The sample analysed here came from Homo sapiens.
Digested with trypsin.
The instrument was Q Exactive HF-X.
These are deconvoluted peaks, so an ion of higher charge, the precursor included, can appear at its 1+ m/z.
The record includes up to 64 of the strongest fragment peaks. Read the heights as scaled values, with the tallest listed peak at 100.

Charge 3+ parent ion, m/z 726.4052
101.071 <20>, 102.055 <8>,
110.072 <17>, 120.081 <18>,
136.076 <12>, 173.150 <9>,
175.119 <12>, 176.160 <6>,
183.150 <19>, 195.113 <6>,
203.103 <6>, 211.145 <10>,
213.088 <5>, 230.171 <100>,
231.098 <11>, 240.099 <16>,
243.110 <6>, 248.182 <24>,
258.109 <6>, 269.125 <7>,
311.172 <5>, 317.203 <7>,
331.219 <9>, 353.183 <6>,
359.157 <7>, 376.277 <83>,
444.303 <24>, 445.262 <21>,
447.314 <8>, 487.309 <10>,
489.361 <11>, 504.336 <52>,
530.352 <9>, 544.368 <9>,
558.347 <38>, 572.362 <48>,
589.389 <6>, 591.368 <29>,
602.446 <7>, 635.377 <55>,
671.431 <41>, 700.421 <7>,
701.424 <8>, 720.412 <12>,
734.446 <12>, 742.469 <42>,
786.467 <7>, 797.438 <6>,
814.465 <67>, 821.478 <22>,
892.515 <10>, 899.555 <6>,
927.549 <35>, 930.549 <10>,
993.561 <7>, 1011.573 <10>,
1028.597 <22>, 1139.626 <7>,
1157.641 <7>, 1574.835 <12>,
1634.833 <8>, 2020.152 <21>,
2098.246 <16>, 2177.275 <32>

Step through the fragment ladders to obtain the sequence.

With m/z 726.4052 and charge 3+, the precursor has a neutral mass of 2176.194 Da.

Stepping through the y ions from the C-terminus, beginning from water plus a proton (19.018):
y1 376.277: +357.259 = K(+229.16)
y2 504.336: +128.059 = Q
y3 635.377: +131.041 = M
y4 734.446: +99.069 = V
y5 821.478: +87.032 = S
y6 892.515: +71.037 = A
From the final y ion to the whole peptide (MH+): 1284.69 = a gap of unknown composition

Reading the b ions from the N-terminus, with a proton (1.007) as the start:
b1 331.219: +330.212 = T with the terminal +229.16
b2 444.303: +113.084 = L/I
b3 572.362: +128.059 = Q
b4 700.421: +128.059 = Q
b5 814.465: +114.044 = N
b6 927.549: +113.084 = L/I
b7 1028.597: +101.048 = T
b8 1157.641: +129.044 = E

Given the precursor mass, the b ion at 1157.641 and the y ion at 892.515 break bonds that are 128.05 apart: Q

The matching peptide is (+229.16)-TIQQNITEQASVMQK(+229.16); 2176.193 Da is its calculated mass. The steps do not tell L from I, so the letters chosen there are not shown by the ladders.

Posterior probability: 0.99
Marked peaks: immonium Q at 101.07; immonium E at 102.06; int TE-CO at 203.10; int TE-H2O at 213.09; intact tag at 230.17; int TE at 231.10; int EQ-H2O at 240.10; int QN at 243.11; int EQ at 258.11; b1 at 331.22; int TEQ at 359.16; y1 at 376.28; b2 at 444.30; y2-NH3 at 487.31; y2 at 504.34; a3 at 544.37; b3 at 572.36; y3 at 635.38; b4 at 700.42; y4 at 734.45; a5 at 786.47; b5-NH3 at 797.44; b5 at 814.47; y5 at 821.48; y6 at 892.52; a6 at 899.56; b6 at 927.55; b7-NH3 at 1011.57; b7 at 1028.60; b8-H2O at 1139.63; b8 at 1157.64